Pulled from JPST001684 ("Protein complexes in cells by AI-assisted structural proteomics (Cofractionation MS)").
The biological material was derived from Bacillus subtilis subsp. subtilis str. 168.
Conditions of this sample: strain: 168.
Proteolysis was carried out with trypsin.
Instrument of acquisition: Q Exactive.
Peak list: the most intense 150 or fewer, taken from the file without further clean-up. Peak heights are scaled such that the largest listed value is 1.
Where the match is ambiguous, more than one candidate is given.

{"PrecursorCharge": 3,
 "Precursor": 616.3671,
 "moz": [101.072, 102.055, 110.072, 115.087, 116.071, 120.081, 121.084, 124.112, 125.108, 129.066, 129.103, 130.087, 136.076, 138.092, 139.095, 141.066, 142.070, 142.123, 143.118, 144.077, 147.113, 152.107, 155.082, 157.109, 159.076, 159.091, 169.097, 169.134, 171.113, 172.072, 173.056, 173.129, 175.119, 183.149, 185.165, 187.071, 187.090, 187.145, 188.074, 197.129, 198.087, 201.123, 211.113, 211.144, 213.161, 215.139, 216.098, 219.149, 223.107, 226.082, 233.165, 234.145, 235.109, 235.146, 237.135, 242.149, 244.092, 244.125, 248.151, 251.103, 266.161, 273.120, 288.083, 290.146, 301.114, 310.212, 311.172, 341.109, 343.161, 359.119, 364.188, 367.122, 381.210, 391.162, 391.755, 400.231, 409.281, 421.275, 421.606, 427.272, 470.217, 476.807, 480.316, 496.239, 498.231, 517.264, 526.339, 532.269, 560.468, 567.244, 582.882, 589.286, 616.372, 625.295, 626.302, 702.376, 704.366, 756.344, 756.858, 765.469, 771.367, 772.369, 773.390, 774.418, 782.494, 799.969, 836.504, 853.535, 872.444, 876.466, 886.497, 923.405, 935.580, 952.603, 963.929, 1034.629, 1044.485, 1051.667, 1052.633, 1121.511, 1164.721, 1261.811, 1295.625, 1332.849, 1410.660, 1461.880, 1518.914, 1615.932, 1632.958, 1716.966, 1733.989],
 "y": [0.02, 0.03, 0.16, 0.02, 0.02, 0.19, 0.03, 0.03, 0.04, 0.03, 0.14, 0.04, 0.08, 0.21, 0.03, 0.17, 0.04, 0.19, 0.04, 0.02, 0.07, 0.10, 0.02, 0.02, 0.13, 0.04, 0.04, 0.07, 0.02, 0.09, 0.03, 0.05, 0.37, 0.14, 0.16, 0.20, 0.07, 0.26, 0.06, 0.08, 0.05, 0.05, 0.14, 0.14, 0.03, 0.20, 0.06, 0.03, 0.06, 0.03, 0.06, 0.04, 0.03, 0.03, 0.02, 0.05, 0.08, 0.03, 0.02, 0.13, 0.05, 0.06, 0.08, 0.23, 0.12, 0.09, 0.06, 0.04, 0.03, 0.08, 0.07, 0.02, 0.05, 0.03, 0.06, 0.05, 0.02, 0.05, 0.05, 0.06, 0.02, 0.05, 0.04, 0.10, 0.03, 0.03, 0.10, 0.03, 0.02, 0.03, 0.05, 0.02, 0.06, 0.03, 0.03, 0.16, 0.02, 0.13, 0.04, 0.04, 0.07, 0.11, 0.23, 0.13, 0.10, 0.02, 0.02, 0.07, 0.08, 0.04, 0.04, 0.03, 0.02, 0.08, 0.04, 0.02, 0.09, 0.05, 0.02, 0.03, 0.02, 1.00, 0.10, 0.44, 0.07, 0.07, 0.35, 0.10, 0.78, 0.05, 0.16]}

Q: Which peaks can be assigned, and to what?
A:
y1 175.119
y7 782.494
y7 2+ 391.755
y8 853.535
y8 2+ 427.272
y9 952.603
y9 2+ 476.807
y10 1051.667
y10 2+ 526.339
y11 2+ 582.882
y12 1261.811
y13 1332.849
y14 1461.880
y15 1518.914
y16 1632.958
y17 1733.989
b2 215.139
y1-H2O 157.109
y7-NH3 765.469
y8-NH3 836.504
y9-NH3 935.580
y16-NH3 1615.932
y17-NH3 1716.966
b2-H2O 197.129
b3-H2O 311.172
a2 187.145
internal VA-CO 143.118
internal NG-CO 144.077
internal GE-CO 159.076
internal AP 169.097
internal VA 171.113
internal NG 172.072
internal PI-CO 183.149
internal IV-CO 185.165
internal GE 187.071
internal TN-H2O 198.087
internal PI 211.144
internal IV 213.161
internal TN 216.098
internal VAA 242.149
internal TNG 273.120
internal NGE 301.114
internal PIV 310.212
internal PIVV 409.281
internal PIVVA 480.316
imm E 102.055
internal GE M+1 188.074

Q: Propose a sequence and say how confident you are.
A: LTNGEAPIVVAPVAAIRR (prob. 0.99)

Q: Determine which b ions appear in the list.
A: b2.